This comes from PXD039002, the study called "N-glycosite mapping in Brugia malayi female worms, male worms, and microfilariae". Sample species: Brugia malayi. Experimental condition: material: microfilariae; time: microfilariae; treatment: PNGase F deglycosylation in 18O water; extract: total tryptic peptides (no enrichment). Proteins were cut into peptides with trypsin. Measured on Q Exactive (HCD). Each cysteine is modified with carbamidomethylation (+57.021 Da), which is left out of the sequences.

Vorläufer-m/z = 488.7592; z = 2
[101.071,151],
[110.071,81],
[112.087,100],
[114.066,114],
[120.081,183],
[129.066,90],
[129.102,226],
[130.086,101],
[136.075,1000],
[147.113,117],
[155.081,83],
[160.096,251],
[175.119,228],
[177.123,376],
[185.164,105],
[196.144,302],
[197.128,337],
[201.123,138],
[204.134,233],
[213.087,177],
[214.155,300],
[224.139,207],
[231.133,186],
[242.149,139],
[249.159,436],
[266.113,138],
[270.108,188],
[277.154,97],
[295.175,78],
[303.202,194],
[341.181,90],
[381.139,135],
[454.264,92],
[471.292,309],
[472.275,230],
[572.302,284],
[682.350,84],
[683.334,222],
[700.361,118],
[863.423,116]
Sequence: IYQGPDVGK
Confidence in the match: 99%
Molecular formula: C44H69N11O14; Mass error: +1.3 ppm; Bonds covered: 6 of 8; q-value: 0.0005
Interpreted peaks: {"Y immonium": 136.075, "a_2": 249.159, "y_6": 572.302, "y_2": 204.134, "y_1-H2O": 129.102, "y_7-NH3": 683.334, "y_3": 303.202, "int(GPD)": 270.108, "Q immonium": 101.071, "y_7": 700.361, "y_1": 147.113, "y_8": 863.423, "y_1-NH3": 130.086, "b_2": 277.154, "y_7-H2O": 682.350}